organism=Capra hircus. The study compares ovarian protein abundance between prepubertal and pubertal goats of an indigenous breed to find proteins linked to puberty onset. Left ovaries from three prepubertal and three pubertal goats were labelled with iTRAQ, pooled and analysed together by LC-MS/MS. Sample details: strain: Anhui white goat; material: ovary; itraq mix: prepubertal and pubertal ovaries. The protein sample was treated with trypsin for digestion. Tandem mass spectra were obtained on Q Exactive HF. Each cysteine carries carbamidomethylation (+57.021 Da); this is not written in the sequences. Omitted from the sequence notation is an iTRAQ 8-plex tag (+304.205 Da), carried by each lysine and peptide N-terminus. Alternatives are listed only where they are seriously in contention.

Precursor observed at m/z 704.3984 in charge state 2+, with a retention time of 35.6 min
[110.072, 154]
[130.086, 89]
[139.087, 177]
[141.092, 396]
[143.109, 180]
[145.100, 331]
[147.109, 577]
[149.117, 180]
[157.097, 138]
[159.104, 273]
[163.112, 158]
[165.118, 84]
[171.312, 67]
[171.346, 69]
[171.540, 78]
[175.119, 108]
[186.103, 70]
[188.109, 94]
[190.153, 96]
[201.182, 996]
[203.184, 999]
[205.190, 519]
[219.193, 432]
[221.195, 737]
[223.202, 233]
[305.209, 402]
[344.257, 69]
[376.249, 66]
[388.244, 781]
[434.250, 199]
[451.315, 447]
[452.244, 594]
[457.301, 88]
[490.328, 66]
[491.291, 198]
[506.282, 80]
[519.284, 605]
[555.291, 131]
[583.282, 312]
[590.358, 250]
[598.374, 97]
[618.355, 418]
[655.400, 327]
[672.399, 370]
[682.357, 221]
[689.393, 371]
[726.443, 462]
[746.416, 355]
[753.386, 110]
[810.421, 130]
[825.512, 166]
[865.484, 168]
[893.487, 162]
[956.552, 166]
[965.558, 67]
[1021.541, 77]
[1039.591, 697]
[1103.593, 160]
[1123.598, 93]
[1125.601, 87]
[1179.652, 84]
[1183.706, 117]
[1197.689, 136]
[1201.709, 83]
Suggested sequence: M(+15.99)MVAGFK [near certain]
Error: -3.8 ppm
Intensity explained: 35%
Bonds covered: 6 of 6
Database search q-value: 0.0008
Observed mass: 1406.782 Da
Order taken from the database: none
Peak annotations:
519.284,b2-CH4SO
452.244,b1
726.443,y4
451.315,y1
618.355,b3-CH4SO
305.209,cleaved tag
689.393,b4-CH4SO
672.399,precursor-CH4SO^2
746.416,b5-CH4SO
655.400,y3
583.282,b2
682.357,b3
825.512,y5
956.552,y6
893.487,b6-CH4SO
555.291,a2
810.421,b5
753.386,b4